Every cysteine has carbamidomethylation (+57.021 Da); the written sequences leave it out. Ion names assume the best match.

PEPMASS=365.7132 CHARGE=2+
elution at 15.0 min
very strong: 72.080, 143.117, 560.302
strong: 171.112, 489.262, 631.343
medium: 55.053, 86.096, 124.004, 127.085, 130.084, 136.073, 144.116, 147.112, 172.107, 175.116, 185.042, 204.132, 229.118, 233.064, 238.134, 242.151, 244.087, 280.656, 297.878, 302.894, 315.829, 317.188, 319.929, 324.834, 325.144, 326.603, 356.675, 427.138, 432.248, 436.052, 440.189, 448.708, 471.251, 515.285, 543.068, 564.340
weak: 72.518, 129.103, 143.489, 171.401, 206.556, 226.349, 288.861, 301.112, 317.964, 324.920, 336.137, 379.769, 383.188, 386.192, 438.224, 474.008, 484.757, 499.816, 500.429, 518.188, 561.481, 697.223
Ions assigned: Imm-V = 72.080, Imm-L/I = 86.096, y1-H2O = 129.103, y1-NH3 = 130.084, a2 = 143.117, y1 = 147.112, b2 = 171.112, y2 = 204.132, int DL = 229.118, b3 = 242.151, y6^2 = 280.656, y4 = 432.248, y5-H2O = 471.251, y5 = 489.262, y6 = 560.302, y7 = 631.343
Match: VAAGDLGK
Probability: 0.90
Modifications: none | Chemical formula: C31H55N9O11 | Monoisotopic mass: 729.4021 Da | Precursor mass error: +13.3 ppm | Protein's organism: Haloferax mediterranei | Order not shown by the fragments: D5-L6

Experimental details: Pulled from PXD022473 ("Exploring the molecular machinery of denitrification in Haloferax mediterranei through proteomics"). The sample is from Haloferax mediterranei ATCC 33500. The enzyme used for digestion was trypsin. Precursors were fragmented using CID.